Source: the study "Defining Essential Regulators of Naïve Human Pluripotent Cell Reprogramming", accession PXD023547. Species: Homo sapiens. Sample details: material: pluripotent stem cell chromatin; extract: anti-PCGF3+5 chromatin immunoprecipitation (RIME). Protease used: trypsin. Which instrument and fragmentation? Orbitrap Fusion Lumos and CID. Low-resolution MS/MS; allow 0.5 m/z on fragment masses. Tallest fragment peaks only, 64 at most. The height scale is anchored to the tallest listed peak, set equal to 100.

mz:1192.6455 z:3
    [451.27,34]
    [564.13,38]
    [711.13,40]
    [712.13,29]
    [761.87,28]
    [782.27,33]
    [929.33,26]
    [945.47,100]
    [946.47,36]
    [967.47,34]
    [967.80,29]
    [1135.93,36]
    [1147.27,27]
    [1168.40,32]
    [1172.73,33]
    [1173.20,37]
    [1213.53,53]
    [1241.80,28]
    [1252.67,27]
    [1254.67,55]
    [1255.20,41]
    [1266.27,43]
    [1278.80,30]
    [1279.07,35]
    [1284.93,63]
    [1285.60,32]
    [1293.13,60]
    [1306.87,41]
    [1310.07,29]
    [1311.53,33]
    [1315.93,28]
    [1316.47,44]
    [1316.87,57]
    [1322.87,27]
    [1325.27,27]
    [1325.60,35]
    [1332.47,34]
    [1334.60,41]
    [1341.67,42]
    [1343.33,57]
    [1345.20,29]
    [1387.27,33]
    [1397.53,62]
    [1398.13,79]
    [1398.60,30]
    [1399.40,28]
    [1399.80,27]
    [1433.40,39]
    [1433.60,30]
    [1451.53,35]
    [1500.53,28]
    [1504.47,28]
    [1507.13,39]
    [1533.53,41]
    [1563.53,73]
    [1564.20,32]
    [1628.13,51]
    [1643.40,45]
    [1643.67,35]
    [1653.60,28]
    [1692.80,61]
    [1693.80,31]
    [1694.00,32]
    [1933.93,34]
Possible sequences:
* [TMTpro]-LGGLTQAPGNPVLAVQINQDK[Glutaryl]NFAFLEFR - 0.40
Fragment ions: y3 (451.27), y4 (564.13), y5 (711.13), y6 (782.27), y7 (929.33), y9 (1285.60), y22^2 (1316.47), b7 (945.47), b10 (1213.53), b13^2 (761.87), b15 (1692.80), b17 (1933.93), b17^2 (967.47), b23^2 (1398.13), b24^2 (1433.40), b25^2 (1507.13), b26^2 (1563.53), b27^2 (1628.13), b7 13C (946.47), b15 13C (1693.80)